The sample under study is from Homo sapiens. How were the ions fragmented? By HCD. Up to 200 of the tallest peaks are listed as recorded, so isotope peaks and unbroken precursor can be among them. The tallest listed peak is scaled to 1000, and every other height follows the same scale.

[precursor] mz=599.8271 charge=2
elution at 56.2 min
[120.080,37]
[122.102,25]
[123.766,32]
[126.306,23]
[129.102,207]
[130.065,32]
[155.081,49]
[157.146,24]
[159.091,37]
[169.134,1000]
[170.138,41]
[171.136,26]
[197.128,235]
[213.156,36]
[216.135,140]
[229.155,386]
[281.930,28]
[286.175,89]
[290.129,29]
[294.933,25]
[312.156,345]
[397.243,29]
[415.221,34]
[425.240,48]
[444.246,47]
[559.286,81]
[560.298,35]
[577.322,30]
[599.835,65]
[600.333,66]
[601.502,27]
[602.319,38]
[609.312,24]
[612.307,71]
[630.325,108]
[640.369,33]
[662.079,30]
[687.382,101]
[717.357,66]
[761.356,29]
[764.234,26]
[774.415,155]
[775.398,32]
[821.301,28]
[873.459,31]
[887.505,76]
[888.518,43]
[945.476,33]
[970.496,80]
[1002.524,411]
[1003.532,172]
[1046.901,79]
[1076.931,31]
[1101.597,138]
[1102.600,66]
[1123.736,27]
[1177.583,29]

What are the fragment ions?
155.081 int(GP); 159.091 W immonium; 169.134 a2; 170.138 a2 isotope; 197.128 b2; 216.135 int(SK); 229.155 y2; 286.175 y3; 312.156 b3; 397.243 a4; 415.221 int(VDLS); 425.240 b4; 444.246 int(DLSK); 559.286 y5; 640.369 b6; 687.382 y6; 774.415 y7; 887.505 y8; 970.496 b9; 1002.524 y9; 1003.532 y9 isotope; 1101.597 y10; 1102.600 y10 isotope

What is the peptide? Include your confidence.
PVDLSKWSGPL
ID confidence: 99%
Competing matches: none

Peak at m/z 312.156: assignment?
The peak at m/z 312.156 is the ion b3, which here means the first 3 residues (PVD), charge 1+.

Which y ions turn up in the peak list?
y2, y3, y5, y6, y7, y8, y9 and y10.